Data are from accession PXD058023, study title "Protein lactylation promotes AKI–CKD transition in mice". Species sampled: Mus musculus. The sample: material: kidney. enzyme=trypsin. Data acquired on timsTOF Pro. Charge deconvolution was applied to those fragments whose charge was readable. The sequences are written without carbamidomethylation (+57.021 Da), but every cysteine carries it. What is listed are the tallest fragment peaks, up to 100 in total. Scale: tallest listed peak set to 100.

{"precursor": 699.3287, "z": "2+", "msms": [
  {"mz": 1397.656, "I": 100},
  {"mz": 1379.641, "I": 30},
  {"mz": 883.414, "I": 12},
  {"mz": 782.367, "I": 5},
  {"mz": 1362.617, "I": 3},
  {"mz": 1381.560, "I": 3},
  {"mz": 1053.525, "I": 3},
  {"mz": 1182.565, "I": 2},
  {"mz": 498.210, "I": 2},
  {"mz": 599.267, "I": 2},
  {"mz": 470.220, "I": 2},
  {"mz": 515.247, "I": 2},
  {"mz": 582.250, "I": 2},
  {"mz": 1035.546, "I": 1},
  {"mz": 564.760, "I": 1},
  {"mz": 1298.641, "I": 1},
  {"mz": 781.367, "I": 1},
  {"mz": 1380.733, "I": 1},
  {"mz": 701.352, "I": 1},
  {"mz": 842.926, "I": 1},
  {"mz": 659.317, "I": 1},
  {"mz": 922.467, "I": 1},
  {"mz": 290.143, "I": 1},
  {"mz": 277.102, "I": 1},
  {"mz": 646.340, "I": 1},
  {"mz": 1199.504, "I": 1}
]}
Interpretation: QSEGLTK[Lactyl]EYDR
How sure: 90%
Modifications: lactylation on K7 | Elemental formula: C58H92N16O24 | Calculated mass: 1396.6470 Da | Backbone bonds with an ion: 6 of 10 | Species: Mus musculus | Precursor neutral mass: 1396.643 Da
What each peak is:
290.143  y2
498.210  b5-NH3
515.247  b5
582.250  y4
599.267  b6-NH3
782.367  y5
883.414  y6
1053.525  y8
1182.565  y9
1397.656  precursor